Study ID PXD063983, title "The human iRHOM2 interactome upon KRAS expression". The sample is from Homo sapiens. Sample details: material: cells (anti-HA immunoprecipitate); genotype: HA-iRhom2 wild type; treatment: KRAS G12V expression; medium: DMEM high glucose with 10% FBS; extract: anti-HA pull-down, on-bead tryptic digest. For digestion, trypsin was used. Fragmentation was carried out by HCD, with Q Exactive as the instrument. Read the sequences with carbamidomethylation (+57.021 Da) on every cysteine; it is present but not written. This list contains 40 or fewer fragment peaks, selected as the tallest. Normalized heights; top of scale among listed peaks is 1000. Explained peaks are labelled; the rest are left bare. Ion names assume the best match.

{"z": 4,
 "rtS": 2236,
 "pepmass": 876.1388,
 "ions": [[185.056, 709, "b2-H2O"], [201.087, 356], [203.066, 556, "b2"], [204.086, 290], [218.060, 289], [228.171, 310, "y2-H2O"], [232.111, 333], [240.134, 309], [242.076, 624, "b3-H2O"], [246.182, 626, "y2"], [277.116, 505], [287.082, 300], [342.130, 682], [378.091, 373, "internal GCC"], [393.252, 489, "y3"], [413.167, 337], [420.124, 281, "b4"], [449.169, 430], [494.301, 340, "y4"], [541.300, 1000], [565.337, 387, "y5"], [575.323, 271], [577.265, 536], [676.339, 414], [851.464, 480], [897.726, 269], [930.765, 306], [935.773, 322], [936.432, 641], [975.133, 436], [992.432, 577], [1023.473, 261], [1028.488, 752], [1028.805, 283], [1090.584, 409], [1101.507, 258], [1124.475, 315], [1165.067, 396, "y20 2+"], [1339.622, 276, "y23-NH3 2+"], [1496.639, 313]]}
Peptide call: DSGCCVQNDHSGCIQTQRKDCSETLATFVK (60%)
Observed mass: 3500.526 Da